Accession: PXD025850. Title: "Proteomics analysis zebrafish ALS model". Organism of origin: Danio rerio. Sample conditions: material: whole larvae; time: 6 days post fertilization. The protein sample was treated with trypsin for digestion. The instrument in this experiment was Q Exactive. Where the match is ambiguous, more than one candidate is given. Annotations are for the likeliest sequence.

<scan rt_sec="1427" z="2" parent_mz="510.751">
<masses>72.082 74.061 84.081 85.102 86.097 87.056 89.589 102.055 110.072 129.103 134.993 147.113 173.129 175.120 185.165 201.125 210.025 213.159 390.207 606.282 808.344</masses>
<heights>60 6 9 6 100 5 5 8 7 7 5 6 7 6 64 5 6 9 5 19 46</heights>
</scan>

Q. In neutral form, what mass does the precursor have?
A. A neutral mass of 1019.487 Da follows from (m/z − 1.00728) × 2.

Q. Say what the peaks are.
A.
175.120 y1
390.207 y3
606.282 y5
808.344 y7
213.159 b2
185.165 a2
72.082 Imm-V
86.097 Imm-L/I
102.055 Imm-E

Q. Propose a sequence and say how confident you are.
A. LVSDSESQR
Conf.: very likely

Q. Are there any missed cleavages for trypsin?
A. No, none.

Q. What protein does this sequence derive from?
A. Cation-dependent mannose-6-phosphate receptor (m6pr, Q6P032), residues 29 to 37.